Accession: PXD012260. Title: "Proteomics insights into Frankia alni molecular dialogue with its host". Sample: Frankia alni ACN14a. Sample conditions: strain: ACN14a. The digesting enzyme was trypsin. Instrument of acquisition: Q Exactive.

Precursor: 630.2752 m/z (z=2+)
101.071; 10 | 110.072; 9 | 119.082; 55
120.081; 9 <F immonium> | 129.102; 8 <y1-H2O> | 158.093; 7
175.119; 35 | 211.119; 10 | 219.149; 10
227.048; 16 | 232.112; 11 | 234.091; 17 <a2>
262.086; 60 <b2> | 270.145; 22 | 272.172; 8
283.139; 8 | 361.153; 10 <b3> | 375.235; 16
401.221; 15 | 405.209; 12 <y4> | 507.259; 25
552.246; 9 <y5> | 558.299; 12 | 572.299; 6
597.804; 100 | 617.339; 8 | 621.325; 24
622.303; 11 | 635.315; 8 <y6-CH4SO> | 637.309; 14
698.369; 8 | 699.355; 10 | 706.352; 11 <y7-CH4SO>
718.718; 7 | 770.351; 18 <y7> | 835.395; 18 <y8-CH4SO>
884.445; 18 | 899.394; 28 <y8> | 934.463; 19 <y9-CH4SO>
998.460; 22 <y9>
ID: TC[Carbamidomethyl]VEAFM[Oxidation]NSGK
Confidence: very high
Alternatives: none found
PTMs: carbamidomethylation on C2 and oxidation on M7; Molecular formula: C51H82N14O19S2; Calculated monoisotopic mass: 1258.5322 Da; Error: +2.9 ppm; Intensity explained: 34%; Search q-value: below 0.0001; Stretches of unproven order: T1-C2, A5-F6, N8-K11